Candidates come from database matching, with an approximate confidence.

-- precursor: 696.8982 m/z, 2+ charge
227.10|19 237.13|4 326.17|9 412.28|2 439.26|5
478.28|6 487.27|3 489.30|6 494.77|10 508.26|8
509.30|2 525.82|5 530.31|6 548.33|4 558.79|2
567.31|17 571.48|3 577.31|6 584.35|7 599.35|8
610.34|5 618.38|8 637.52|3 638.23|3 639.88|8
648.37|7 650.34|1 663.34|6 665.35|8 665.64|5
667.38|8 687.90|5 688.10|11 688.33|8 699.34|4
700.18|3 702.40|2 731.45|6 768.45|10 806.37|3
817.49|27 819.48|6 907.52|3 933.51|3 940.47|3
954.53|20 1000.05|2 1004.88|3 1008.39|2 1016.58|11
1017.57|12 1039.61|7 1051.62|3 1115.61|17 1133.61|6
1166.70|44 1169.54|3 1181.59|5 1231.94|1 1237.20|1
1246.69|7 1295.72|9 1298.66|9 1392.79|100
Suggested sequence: PEVLHSLQTQLK, confident
Modified residues: none; Calculated mass: 1391.7773 Da; Intensity explained: 57%; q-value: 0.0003
Labelled peaks:
- 227.10: b2+
- 326.17: b3+
- 439.26: b4+
- 489.30: y4+
- 558.79: b10-NH3++
- 567.31: b10++
- 599.35: y5-H2O+
- 648.37: y11++
- 663.34: b6+
- 687.90: parent-H2O++
- 817.49: y7+
- 954.53: y8+
- 1115.61: b10-H2O+
- 1133.61: b10+
- 1166.70: y10+
- 1246.69: b11+
- 1295.72: y11+
- 1392.79: parent+

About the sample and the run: The origin of the sample is Homo sapiens. Enzymatic digestion was performed using trypsin. The data come from maXis.